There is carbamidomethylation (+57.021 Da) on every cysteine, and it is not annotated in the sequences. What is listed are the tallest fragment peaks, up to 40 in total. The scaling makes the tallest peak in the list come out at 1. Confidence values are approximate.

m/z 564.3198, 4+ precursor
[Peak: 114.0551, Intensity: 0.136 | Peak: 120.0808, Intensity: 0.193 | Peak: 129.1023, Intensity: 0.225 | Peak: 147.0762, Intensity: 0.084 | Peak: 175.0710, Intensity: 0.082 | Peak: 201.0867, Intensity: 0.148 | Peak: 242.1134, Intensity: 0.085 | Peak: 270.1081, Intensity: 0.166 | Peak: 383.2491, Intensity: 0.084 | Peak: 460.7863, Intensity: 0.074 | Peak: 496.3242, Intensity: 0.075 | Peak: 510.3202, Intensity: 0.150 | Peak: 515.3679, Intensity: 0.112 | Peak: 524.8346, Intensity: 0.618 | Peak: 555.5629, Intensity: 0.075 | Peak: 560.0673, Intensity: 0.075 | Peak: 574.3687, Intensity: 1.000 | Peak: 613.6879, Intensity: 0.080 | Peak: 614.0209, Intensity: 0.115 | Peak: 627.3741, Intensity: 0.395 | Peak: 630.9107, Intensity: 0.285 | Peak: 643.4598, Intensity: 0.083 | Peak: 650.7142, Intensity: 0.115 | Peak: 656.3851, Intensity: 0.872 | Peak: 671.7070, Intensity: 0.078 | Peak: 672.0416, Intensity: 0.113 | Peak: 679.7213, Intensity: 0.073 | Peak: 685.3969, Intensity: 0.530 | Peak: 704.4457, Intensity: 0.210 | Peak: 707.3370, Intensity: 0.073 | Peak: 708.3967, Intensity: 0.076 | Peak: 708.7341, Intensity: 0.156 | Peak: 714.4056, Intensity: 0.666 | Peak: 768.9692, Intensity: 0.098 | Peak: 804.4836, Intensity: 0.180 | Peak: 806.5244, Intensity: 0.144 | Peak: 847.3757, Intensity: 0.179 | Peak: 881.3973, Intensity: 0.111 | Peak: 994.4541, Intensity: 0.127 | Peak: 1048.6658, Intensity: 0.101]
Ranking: {"(+42.01)-ASSSGSKAEFIVGGKYKLVRK": "confident, 99%"}
Modified residues: acetylation on the N-terminus
Explained intensity: 83%
Backbone bonds with an ion: 14 of 20
Species: Homo sapiens
Order taken from the database: G5-K7, G14-K15, L18-K21
What each peak is:
574.3687: y10++
656.3851: y18+++
714.4056: y20+++
524.8346: y9++
685.3969: y19+++
627.3741: y17+++
630.9107: y11++
129.1023: y1-H2O
704.4457: y12++
120.0808: F immonium
804.4836: y14++
847.3757: b9
270.1081: b3-H2O
201.0867: b2
806.5244: y6
114.0551: b1
994.4541: b10
515.3679: y4
1048.6658: y9
768.9692: y13++
147.0762: internal SS-CO
383.2491: y10+++
643.4598: y5
175.0710: internal SS
496.3242: y8++
560.0673: p-NH3++++

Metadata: The analysed material came from Homo sapiens. Protein digestion was performed with trypsin. For these spectra the fragmentation method was HCD.